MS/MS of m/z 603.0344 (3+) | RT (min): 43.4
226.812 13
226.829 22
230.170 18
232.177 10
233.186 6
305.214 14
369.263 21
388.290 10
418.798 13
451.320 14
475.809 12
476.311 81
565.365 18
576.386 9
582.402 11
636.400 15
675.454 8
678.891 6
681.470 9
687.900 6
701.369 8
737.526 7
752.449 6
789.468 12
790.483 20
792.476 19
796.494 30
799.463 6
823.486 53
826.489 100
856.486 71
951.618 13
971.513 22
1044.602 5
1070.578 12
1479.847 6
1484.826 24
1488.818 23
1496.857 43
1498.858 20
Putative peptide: [+304.2071]-VK[+304.2071]DGGYQK[+304.2071]
Certainty: moderate
Other possibilities: [+304.2071]-K[+304.2071]VDGGYQK[+304.2071] [very low]
Precursor neutral mass: 1806.081 Da
Marked peaks (best match): [(305.214, "whole tag"), (418.798, "b2(2+)"), (451.320, "y1"), (476.311, "b3(2+)"), (678.891, "b7(2+)"), (799.463, "y4"), (856.486, "y5"), (951.618, "b3"), (971.513, "y6")]

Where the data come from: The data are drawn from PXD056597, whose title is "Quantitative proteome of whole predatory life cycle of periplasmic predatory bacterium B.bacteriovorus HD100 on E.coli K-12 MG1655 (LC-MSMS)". The sample was taken from Bdellovibrio bacteriovorus HD100. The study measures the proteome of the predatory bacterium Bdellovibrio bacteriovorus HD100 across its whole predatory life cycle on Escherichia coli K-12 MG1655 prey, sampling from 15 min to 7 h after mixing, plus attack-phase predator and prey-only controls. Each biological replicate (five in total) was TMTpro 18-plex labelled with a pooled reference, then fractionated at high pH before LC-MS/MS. Sample details: strain: HD100 and K-12 MG1655; material: cell pellet; genotype: wild type; medium: Ca/HEPES buffer. The protease here was trypsin. Tandem mass spectra were obtained on Orbitrap Fusion Lumos.